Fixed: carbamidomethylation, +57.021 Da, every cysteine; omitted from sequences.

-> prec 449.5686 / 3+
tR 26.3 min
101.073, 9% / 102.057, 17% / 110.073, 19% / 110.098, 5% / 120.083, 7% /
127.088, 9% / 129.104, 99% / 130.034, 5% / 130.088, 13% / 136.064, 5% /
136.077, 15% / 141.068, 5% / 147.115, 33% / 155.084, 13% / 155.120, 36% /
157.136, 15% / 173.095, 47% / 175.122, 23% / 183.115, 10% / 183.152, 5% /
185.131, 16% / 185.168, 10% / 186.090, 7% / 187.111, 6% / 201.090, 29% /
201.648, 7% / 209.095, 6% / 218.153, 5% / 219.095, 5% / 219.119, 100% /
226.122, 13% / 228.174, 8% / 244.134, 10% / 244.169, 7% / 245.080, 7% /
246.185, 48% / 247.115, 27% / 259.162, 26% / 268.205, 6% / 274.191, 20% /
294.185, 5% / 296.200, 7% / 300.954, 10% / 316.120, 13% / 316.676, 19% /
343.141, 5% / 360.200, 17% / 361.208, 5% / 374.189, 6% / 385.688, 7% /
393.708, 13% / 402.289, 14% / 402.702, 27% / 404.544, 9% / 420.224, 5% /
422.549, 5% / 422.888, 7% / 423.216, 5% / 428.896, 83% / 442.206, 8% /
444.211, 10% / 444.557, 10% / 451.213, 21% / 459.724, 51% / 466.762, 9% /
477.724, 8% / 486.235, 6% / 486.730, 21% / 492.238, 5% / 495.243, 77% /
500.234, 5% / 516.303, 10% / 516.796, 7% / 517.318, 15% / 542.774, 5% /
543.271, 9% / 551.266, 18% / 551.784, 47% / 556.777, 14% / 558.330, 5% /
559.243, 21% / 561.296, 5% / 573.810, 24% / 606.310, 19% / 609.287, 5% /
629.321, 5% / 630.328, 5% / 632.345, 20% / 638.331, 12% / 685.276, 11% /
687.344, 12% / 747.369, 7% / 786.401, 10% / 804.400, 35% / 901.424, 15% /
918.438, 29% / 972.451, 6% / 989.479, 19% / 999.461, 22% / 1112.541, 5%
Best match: AEDVKDKAEDVK - 0.90
Modified residues: none; Formula: C56H95N15O23; Calculated mass: 1345.6725 Da; Precursor mass error: +8.5 ppm; Explained intensity: 26%; Precursor neutral mass: 1345.684 Da
Fragment ions:
m/z 147.115: y1
m/z 246.185: y2
m/z 361.208: y3
m/z 561.296: y5
m/z 466.762: y8^2
m/z 516.303: y9^2
m/z 573.810: y10^2
m/z 638.331: y11^2
m/z 201.090: b2
m/z 316.120: b3
m/z 786.401: b7
m/z 393.708: b7^2
m/z 551.266: b10^2
m/z 129.104: y1-18
m/z 130.088: y1-17
m/z 228.174: y2-18
m/z 629.321: y11-18^2
m/z 420.224: b8-18^2
m/z 173.095: a2
m/z 444.211: int. DKAE
m/z 102.057: imm(E)
Probable second peptide in the scan: M(+15.99)VIANGDDDKVR (3+), giving y1 175.122, b2 247.115, y2 274.191, b3 360.200, y3 402.289, y4 517.318, y5 632.345, y6 747.369, y7 804.400, y8 918.438, y9 989.479

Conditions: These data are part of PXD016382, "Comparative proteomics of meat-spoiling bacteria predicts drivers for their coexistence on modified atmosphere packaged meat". Experimental condition: material: bacterial cells; medium: meat simulation medium; time: exponential growth phase. Protease used: trypsin. Setup: Q Exactive HF-X, HCD.